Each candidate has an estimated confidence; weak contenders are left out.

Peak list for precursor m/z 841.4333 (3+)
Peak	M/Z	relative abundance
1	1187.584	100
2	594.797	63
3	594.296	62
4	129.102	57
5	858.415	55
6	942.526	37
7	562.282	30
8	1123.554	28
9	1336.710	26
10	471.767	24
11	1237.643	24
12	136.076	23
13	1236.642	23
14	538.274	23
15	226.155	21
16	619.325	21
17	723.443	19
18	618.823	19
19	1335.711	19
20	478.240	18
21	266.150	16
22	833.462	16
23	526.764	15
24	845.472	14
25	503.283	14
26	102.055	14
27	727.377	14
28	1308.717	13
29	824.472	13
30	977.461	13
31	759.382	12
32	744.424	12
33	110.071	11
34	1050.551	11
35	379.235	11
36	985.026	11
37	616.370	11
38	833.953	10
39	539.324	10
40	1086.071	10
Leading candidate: SVRPTGEMPPALVPLNDDRMQAK
Certainty: fairly high, 90%
Molecular formula: C107H180N32O34S2
Theoretical neutral mass: 2521.2781 Da
Precursor mass error: -0.0 ppm
Matched intensity: 65%
Backbone bonds with an ion: 7 of 22
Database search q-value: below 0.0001
Source protein: DNA 3'-5' helicase (Amuc_0683, B2UPY5)
Protein positions: 332-354
Species: Akkermansia muciniphila
Observed mass: 2521.278 Da
Order not shown by the fragments: S1-E7, P14-K23
Peak identities:
y10: 1187.58
y10^2: 594.30
b7: 727.38
b8 +M: 858.42
b9^2 +P: 478.24
b10^2 +P: 526.76
b11 +A: 1123.55
b11^2: 562.28
b12 +L: 1236.64
b12^2: 618.82
b13 +V: 1335.71
y1-H2O: 129.10
PPA internal: 266.15
PPAL internal: 379.24
imm. E: 102.06
y10^2 M+1: 594.80
b12^2 M+1: 619.33
b12 M+1: 1237.64
b13 M+1: 1336.71

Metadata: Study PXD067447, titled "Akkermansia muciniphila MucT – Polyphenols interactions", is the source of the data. Organism(s): Akkermansia muciniphila ATCC BAA-835. Sample details: strain: MucT (ATCC BAA-835); material: cells; medium: basal medium; treatment: vehicle control; time: 12 h. Protease: trypsin. MS instrument: Orbitrap Exploris 480 | fragmentation: HCD.